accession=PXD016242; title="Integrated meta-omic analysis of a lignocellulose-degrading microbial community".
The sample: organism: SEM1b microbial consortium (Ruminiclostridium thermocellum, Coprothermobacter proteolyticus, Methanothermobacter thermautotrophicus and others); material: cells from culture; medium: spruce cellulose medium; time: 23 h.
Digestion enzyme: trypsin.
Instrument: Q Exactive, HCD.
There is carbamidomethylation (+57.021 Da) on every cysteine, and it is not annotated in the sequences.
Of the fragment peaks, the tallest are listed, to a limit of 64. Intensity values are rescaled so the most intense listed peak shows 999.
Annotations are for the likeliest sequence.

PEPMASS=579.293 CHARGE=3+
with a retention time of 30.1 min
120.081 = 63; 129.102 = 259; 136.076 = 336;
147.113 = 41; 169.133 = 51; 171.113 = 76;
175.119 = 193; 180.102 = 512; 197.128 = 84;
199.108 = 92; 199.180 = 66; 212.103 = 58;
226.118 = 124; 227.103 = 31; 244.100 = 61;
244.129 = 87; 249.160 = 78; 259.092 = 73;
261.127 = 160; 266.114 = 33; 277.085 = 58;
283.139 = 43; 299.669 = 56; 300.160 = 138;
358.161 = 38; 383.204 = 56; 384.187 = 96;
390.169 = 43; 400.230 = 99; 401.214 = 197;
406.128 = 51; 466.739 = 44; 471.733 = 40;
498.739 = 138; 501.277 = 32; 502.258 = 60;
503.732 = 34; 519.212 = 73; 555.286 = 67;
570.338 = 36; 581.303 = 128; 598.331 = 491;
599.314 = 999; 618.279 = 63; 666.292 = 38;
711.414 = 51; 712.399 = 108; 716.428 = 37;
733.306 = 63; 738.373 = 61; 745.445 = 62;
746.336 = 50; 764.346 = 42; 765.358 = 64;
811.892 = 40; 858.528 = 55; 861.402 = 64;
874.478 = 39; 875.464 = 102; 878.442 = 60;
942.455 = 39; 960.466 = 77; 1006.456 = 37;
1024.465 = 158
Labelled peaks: immonium Y (136.08), int PT-CO (171.11), y1 (175.12), b2-CH4SO (197.13), int PT (199.11), int PQ[Deamidated] (227.10), int DK (244.13), int EE (259.09), b2 (261.13), int M[Oxidation]E (277.09), y5++ (300.16), int EEV (358.16), y3-H2O (383.20), y3-NH3 (384.19), b3 (390.17), y3 (401.21), int M[Oxidation]EE (406.13), y4 (502.26), b8-H2O++ (503.73), b4 (519.21), y5-H2O (581.30), y5 (599.31), b5 (618.28), y6 (712.40), b6 (733.31), y12++ (738.37), y13++ (811.89), b7 (861.40), y7 (875.46), b8-CH4SO (960.47), b8-H2O (1006.46), b8 (1024.47)
Plausible peptides:
1. LM[Oxidation]EEVDKYIPTPQ[Deamidated]R (probable, 95%)
Modified residues: oxidation on M2 and deamidation on Q13
Chemical formula: C76H122N18O26S
Matched intensity: 57%
Bonds covered: 12 of 13
Taxon: Acetivibrio thermocellus
Measured neutral mass: 1734.857 Da